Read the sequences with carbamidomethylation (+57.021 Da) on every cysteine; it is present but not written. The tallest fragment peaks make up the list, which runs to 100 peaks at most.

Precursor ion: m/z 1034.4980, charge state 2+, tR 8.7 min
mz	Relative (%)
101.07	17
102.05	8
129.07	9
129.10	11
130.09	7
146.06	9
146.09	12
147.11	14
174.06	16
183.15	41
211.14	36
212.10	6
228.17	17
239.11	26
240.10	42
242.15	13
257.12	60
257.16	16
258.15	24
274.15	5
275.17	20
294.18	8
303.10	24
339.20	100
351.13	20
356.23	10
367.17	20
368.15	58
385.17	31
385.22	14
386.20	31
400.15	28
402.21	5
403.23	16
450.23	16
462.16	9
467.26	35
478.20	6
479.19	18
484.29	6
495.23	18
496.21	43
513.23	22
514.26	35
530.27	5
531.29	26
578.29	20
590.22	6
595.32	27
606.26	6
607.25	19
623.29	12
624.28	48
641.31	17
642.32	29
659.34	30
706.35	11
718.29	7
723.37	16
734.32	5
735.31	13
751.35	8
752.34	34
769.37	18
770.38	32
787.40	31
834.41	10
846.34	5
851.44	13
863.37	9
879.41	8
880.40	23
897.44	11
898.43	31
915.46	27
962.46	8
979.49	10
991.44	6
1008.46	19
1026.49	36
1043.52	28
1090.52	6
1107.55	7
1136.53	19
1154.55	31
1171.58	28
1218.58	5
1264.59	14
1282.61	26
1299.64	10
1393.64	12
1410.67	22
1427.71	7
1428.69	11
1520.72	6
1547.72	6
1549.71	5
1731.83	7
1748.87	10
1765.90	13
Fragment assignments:
147.11 y1
275.17 y2
403.23 y3
531.29 y4
659.34 y5
787.40 y6
915.46 y7
1043.52 y8
1171.58 y9
1299.64 y10
1427.71 y11
1765.90 y14
174.06 b1
303.10 b2
400.15 b3
513.23 b4
129.10 y1-H2O
130.09 y1-NH3
257.16 y2-H2O
258.15 y2-NH3
386.20 y3-NH3
514.26 y4-NH3
642.32 y5-NH3
770.38 y6-NH3
898.43 y7-NH3
1026.49 y8-NH3
1154.55 y9-NH3
1282.61 y10-NH3
1410.67 y11-NH3
1748.87 y14-NH3
495.23 b4-H2O
623.29 b5-H2O
751.35 b6-H2O
879.41 b7-H2O
146.06 a1
183.15 internal PL-CO
211.14 internal PL
242.15 internal LQ
257.12 internal QQ
339.20 internal PLQ
467.26 internal PLQQ
595.32 internal PLQQQ
723.37 internal PLQQQQ
101.07 imm Q
102.05 imm E
Potential peptides:
  (ac)-MEPLQQQQQQQQQQQK 99%
Error: +0.5 ppm
Explained intensity: 58%
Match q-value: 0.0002
Stretches of unproven order: none

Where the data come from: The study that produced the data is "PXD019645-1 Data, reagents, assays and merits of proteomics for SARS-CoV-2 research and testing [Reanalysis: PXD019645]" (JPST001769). Digestion was done with trypsin. Instrument of acquisition: Orbitrap Fusion Lumos.